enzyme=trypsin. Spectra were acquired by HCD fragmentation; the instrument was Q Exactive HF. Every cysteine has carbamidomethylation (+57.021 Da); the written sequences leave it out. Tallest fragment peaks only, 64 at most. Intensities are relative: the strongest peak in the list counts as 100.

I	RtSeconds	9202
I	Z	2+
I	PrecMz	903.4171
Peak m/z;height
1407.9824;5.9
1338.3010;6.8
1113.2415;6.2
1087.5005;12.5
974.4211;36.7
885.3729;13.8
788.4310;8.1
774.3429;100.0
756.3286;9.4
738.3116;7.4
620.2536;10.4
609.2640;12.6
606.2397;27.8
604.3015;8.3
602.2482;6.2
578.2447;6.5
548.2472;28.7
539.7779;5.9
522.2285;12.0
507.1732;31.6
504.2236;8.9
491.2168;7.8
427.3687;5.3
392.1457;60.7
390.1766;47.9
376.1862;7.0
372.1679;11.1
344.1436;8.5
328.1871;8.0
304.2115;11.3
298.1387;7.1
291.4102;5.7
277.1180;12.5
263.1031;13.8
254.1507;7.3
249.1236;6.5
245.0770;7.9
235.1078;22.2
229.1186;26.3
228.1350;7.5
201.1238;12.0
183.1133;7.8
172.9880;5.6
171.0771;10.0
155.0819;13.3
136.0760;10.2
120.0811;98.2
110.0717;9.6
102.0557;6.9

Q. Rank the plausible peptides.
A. IDFEDVIAEPEGTHSF
Assignment confidence: 0.99
Next best: none found

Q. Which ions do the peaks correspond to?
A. 102.0557 is immonium E | 110.0717 is immonium H | 120.0811 is immonium F | 201.1238 is a2 | 229.1186 is b2 | 235.1078 is y2-H2O | 245.0770 is internal ED | 249.1236 is internal FE-CO | 263.1031 is internal DF | 277.1180 is internal FE | 298.1387 is internal AEP | 328.1871 is internal DVI | 344.1436 is internal EDV | 372.1679 is y3-H2O | 376.1862 is b3 | 390.1766 is y3 | 392.1457 is internal DFE | 491.2168 is y4 | 507.1732 is internal DFED | 522.2285 is internal PEGTH | 548.2472 is y5 | 602.2482 is b5-H2O | 609.2640 is internal PEGTHS | 620.2536 is b5 | 756.3286 is y7-H2O | 774.3429 is y7 | 885.3729 is y8-H2O | 974.4211 is y9 | 1087.5005 is y10

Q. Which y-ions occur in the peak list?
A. y3, y4, y5, y7, y9 and y10.

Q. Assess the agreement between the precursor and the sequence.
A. Taking 903.4151 as the calculated m/z, the error equals +2.3 ppm.

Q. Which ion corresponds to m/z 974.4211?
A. m/z 974.4211 is assigned as y9, that is, the last 9 residues (AEPEGTHSF), charge 1+.

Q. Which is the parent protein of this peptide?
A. Caveolin-1 (CAV1, Q03135), residues 66 to 81.